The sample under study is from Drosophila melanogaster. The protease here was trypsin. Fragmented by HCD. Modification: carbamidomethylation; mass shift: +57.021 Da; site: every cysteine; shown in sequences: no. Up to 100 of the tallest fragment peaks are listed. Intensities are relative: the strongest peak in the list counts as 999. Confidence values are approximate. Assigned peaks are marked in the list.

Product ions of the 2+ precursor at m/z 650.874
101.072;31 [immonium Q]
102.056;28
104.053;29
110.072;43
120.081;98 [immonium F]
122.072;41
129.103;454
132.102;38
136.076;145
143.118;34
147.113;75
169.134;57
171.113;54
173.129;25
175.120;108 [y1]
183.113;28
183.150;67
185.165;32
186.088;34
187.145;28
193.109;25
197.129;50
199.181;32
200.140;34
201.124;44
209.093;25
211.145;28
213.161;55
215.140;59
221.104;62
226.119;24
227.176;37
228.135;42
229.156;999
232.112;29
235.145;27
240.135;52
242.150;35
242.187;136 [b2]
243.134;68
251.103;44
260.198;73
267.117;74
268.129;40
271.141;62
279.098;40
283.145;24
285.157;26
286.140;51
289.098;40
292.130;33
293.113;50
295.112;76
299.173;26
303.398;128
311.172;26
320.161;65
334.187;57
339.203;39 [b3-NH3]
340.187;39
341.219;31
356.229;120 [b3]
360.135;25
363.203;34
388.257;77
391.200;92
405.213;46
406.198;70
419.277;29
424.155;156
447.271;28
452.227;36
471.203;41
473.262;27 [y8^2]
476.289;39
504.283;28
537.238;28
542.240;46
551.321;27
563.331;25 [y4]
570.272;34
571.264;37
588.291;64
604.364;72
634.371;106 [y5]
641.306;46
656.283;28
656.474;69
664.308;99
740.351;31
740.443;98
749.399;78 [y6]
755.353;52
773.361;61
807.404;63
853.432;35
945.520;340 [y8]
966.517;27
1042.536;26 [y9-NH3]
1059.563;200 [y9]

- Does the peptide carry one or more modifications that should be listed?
  None to report.

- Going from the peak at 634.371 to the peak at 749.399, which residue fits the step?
  A difference of 115.028 is observed; it matches aspartate (D), residue mass 115.027.

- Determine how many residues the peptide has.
  11 residues in total.

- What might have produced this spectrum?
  {"LKNPVDALQFR": "very strong"}

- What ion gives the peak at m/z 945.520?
  m/z: 945.520 | Ion: y8 | Description: the last 8 residues (PVDALQFR), charge 1+

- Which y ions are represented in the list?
  y1, y4, y5, y6, y8 and y9.

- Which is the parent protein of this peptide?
  RH59033p (Marc, Q8SXE5), residues 234 to 244; number of other genes with the same peptide: 1.

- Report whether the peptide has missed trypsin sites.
  No cut occurred after K2, so the count is 1.